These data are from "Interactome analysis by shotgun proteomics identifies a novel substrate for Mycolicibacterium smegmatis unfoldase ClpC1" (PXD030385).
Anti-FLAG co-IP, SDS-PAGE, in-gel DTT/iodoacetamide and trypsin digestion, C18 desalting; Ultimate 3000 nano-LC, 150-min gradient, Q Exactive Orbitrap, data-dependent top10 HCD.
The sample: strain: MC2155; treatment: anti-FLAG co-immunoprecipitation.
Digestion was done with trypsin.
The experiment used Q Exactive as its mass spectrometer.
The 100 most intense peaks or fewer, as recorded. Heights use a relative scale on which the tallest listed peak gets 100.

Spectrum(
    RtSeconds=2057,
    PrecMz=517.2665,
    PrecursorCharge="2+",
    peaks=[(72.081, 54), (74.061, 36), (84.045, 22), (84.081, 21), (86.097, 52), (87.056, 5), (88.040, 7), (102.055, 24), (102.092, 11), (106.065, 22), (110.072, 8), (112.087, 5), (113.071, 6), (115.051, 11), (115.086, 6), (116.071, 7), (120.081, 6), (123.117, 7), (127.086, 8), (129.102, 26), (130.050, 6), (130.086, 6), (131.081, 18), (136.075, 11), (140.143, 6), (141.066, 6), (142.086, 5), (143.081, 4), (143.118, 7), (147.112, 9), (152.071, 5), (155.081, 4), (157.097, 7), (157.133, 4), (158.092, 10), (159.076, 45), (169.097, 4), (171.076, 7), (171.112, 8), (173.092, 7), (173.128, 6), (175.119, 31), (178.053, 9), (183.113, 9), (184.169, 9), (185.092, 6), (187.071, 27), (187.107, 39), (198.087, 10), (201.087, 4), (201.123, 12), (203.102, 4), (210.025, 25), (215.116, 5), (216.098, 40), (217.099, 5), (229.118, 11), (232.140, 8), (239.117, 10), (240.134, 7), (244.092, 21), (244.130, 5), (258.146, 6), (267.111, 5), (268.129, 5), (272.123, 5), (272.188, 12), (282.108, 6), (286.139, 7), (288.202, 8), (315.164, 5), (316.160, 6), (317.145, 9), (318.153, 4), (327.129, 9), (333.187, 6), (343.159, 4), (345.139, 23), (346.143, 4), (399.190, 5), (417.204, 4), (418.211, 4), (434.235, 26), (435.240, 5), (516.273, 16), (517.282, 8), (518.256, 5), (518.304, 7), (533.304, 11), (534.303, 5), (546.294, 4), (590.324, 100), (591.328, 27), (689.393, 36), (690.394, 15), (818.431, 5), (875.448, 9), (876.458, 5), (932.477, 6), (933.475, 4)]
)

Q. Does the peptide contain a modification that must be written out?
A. None.

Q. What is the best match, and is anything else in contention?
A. TGGEVGVTTGR (99%)

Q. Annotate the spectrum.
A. 72.081: Imm-V; 74.061: a1; 84.045: Imm-E-H2O; 87.056: internal-GG-CO; 102.055: Imm-E; 112.087: Imm-R-NH3; 115.051: internal-GG; 129.102: internal-VG-CO; 131.081: a2; 141.066: b2-H2O; 157.097: internal-VG; 158.092: y1-NH3; 159.076: b2; 173.128: internal-VT-CO; 175.119: y1; 183.113: internal-VT-H2O; 185.092: internal-TT-H2O; 187.071: internal-GE; 198.087: b3-H2O; 201.123: internal-VT; 203.102: internal-TT; 215.116: y2-NH3; 216.098: b3; 217.099: b3 iso1; 229.118: internal-EV; 232.140: y2; 240.134: internal-GVT-H2O; 244.092: internal-GGE; 258.146: internal-GVT; 268.129: internal-GEV-H2O; 286.139: internal-GEV; 316.160: y3-NH3; 317.145: a4; 327.129: b4-H2O; 333.187: y3; 343.159: internal-GGEV; 345.139: b4; 346.143: b4 iso1; 417.204: y4-NH3; 434.235: y4; 435.240: y4 iso1; 533.304: y5; 534.303: y5 iso1; 590.324: y6; 591.328: y6 iso1; 689.393: y7; 690.394: y7 iso1; 818.431: y8; 875.448: y9; 876.458: y9 iso1; 932.477: y10; 933.475: y10 iso1

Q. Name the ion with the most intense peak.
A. mz=590.324; ion=y6; description=the last 6 residues (GVTTGR), charge 1+

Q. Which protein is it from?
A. Adenylosuccinate synthetase (purA, A0QQH7), residues 293 to 303.

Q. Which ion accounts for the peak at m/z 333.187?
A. That's y3 at m/z 333.187, in other words the last 3 residues (TGR), charge 1+.